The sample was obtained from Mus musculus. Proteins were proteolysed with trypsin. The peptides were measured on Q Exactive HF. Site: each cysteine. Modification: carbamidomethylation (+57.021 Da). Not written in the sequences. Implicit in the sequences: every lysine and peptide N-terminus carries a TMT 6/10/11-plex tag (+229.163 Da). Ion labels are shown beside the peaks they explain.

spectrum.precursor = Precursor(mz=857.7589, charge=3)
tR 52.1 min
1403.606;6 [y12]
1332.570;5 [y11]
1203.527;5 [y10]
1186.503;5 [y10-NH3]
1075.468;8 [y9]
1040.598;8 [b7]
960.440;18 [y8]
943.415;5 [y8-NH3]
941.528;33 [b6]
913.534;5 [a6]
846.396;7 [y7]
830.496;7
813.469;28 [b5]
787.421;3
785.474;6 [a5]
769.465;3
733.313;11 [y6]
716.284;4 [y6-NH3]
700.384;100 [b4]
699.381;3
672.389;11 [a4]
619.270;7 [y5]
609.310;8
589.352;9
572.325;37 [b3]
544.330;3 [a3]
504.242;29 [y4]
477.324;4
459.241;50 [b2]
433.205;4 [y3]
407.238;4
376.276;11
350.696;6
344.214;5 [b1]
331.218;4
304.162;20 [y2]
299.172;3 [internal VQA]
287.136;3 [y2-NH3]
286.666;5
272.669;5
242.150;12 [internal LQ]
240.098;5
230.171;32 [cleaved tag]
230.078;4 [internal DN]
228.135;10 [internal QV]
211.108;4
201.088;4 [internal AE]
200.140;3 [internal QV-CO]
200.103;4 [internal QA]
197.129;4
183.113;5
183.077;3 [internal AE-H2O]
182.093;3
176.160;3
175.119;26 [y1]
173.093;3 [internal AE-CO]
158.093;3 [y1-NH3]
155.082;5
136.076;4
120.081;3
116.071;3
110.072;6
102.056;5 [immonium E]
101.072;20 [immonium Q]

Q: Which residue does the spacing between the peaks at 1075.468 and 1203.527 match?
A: Gap 128.059: glutamine (Q), residue mass 128.059.

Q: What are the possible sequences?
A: NDLQLQVQAEQDNLNDAEER
Assignment confidence: firm, 99%
Other candidates: nothing close

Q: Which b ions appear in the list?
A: b1, b2, b3, b4, b5, b6 and b7.

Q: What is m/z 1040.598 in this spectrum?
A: m/z 1040.598 = b7; the first 7 residues (NDLQLQV), charge 1+.